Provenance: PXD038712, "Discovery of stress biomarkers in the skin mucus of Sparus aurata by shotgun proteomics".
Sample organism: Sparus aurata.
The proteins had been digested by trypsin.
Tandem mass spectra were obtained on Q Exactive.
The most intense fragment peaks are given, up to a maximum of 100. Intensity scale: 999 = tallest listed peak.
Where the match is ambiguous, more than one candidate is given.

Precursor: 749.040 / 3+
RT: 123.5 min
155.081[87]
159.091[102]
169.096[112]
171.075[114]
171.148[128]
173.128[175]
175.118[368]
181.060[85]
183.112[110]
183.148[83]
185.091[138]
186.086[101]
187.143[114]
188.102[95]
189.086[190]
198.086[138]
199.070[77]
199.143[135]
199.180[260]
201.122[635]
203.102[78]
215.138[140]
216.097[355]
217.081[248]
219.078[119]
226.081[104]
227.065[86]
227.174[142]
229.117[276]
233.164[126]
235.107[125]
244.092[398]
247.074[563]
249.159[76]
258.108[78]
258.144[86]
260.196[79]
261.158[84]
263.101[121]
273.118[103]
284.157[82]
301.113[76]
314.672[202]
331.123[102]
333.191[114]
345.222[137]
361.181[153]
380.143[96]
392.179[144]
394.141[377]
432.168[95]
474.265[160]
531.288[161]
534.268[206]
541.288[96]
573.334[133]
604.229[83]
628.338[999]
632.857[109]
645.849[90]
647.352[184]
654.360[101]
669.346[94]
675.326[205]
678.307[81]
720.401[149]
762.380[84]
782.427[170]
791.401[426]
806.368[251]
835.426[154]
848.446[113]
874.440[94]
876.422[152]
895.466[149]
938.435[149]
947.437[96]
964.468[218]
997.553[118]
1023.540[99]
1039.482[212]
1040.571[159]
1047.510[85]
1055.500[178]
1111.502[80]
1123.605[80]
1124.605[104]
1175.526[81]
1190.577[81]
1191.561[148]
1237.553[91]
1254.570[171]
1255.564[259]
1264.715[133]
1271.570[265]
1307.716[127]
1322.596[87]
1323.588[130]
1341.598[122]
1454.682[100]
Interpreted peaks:
  247.074 b2
  394.141 b3
  782.427 y6
  1307.716 y11
  219.078 a2
  333.191 y2
  159.091 immonium W
  654.360 y11^2
  1023.540 y8-NH3
  541.288 y4
  669.346 y5
  645.849 y11-NH3^2
Sequences that fit:
- MDFLTSQDPAVTR[Deamidated]IQAHWK, 0.40
- something unlisted, 0.60
Observed mass: 2244.098 Da